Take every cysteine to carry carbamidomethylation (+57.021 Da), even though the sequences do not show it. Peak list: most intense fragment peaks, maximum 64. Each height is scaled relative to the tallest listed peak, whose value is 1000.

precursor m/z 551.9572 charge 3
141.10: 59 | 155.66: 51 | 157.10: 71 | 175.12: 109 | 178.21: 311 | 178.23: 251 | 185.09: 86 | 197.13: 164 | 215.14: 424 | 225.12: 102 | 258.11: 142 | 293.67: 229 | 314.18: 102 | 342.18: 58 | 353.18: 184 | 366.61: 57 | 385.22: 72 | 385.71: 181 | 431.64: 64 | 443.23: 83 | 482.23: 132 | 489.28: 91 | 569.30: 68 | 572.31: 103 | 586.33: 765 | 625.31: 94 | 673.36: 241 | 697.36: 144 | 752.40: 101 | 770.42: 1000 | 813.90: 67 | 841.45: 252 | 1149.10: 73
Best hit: EIQEAK[GG]APSPSINR
Chance of being right: 90%
Formula: C69H116N22O25
Share of listed intensity explained: 76%
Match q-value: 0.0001
Protein: Rab5 GDP/GTP exchange factor (RABGEF1, Q9UJ41)
Precursor neutral mass: 1652.850 Da
Fragment ions: 157.10: internal PS-CO | 175.12: y1 | 185.09: internal PS | 215.14: a2 | 225.12: b2-H2O | 258.11: internal QE | 293.67: y5(2+) | 314.18: internal AK[GG] | 353.18: b3-H2O | 385.22: y3-NH3 | 385.71: y7(2+) | 482.23: b4-H2O | 489.28: y4 | 569.30: y5-NH3 | 586.33: y5 | 673.36: y6 | 697.36: y12-H2O(2+) | 752.40: y7-H2O | 770.42: y7 | 841.45: y8

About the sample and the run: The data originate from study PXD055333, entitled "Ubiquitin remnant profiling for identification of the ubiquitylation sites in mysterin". Organism(s): Homo sapiens. Sample details: strain: HEK293T; material: cells; genotype: mysterin RING finger and RZ finger mutant (H4014N/H4509A) overexpression; extract: K-ε-GG ubiquitin remnant peptide enrichment. Cleavage enzyme: trypsin. Peptides were fragmented with HCD and the spectra were recorded on Orbitrap Fusion Lumos.